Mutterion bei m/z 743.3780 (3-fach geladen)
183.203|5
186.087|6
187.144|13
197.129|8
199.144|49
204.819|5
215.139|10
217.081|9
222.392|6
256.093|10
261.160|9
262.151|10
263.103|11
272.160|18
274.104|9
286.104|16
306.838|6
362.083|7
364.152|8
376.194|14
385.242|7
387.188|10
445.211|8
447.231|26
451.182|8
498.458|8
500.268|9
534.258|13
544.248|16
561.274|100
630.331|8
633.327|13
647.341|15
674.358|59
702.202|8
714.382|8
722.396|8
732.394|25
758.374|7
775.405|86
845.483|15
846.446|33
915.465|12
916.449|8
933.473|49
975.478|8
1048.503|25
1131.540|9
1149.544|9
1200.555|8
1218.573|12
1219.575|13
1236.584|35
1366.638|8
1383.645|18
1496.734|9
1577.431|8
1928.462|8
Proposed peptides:
  VVFDTGLLFSTDSATLNANSR	99%
Mods: none; Mass error: +0.0 ppm; Bond coverage: 14 of 20; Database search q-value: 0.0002; Protein match: OmpA family protein (CT1353, Q8KCR0); Taxon: Chlorobaculum tepidum; Observed mass: 2227.112 Da; Residues the ladder does not order: F3-L7, S20-R21
Peak assignments: 186.087 internal NA, 187.144 internal TL-CO, 197.129 internal TL-H2O, 199.144 b2+, 215.139 internal TL, 217.081 internal DT, 256.093 internal DTG-H2O, 261.160 internal LF, 262.151 y2+, 263.103 internal FD, 272.160 internal TGL, 274.104 internal DTG, 364.152 internal FDT, 376.194 y3+, 385.242 internal TGLL, 387.188 internal DTGL, 447.231 y4+, 451.182 internal FSTD, 544.248 y5-NH3+, 561.274 y5+, 674.358 y6+, 714.382 b7-H2O+, 732.394 b7+, 758.374 y7-NH3+, 775.405 y7+, 845.483 b8+, 846.446 y8+, 915.465 y9-H2O+, 916.449 y9-NH3+, 933.473 y9+, 1048.503 y10+, 1131.540 y11-H2O+, 1149.544 y11+, 1218.573 y12-H2O+, 1219.575 y12-H2O+ isotope, 1236.584 y12+, 1383.645 y13+, 1496.734 y14+

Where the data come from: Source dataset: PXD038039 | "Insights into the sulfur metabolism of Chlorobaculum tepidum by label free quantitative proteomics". The biological source of the sample is Chlorobaculum tepidum TLS. Sample conditions: material: extracellular sulfur globules; time: 40 hours post incubation. Proteolysis was carried out with trypsin. MS2 fragmentation method: HCD.